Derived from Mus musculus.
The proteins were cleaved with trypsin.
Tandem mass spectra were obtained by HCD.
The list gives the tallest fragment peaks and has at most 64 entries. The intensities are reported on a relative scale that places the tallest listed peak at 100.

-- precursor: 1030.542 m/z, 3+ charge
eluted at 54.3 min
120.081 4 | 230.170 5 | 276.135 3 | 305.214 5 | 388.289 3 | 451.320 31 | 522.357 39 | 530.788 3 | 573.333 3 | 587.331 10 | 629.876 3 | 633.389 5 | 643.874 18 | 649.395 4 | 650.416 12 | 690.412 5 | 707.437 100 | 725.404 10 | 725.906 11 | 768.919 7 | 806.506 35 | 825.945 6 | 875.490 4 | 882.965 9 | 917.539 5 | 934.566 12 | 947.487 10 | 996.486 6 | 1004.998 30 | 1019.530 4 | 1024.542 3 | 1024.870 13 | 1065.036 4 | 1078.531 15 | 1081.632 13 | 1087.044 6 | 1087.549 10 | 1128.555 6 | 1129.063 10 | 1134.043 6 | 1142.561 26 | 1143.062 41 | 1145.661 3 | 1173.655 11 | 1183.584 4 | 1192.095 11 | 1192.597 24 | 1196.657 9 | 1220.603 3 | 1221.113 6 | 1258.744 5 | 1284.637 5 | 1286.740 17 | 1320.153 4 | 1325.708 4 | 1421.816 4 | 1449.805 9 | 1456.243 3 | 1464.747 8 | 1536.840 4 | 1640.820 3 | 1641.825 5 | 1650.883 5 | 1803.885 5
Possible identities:
#1 [TMTpro]-TSRPENAIIYSNNEDFQVGQAK[TMTpro] (prob. 0.99)
Mods: a TMTpro tag on the N-terminus and a TMTpro tag on K22 | Calculated monoisotopic mass: 3088.6075 Da | Intensity explained: 91% | Bond coverage: 17 of 21 | Order taken from the database: T1-R3, P4-E5, N6-A7
Peak labels:
707.437 y4
1143.062 b17(2+) isotope
522.357 y2
806.506 y5
451.320 y1
1004.998 b15(2+)
1142.561 b17(2+)
1192.597 b18(2+) isotope
643.874 b9(2+)
1286.740 b9
1078.531 b16(2+)
1081.632 y7
1024.870 prec-NH3(3+)
650.416 y3
934.566 y6
725.906 b10(2+) isotope
1173.655 b8
1192.095 b18(2+)
947.487 b14(2+)
587.331 b8(2+)
725.404 b10(2+)
882.965 b13(2+)
1449.805 b10
1196.657 y8
768.919 b11(2+)
825.945 b12(2+)
1134.043 b17-NH3(2+)
996.486 b15-NH3(2+)
1221.113 y19(2+)
917.539 y6-NH3
690.412 y4-NH3
1258.744 a9
305.214 tag ion
1803.885 y13
1284.637 b20(2+)
1650.883 b12
633.389 y3-NH3
1641.825 y12 isotope
649.395 b3
1325.708 y9
875.490 b5
1320.153 b21(2+)
120.081 immonium F
1536.840 b11
1421.816 a10
1183.584 b18-NH3(2+)
1024.542 prec-H2O(3+)
530.788 b7(2+)
1220.603 b19(2+)
276.135 int. FQ
1640.820 y12
1145.661 a8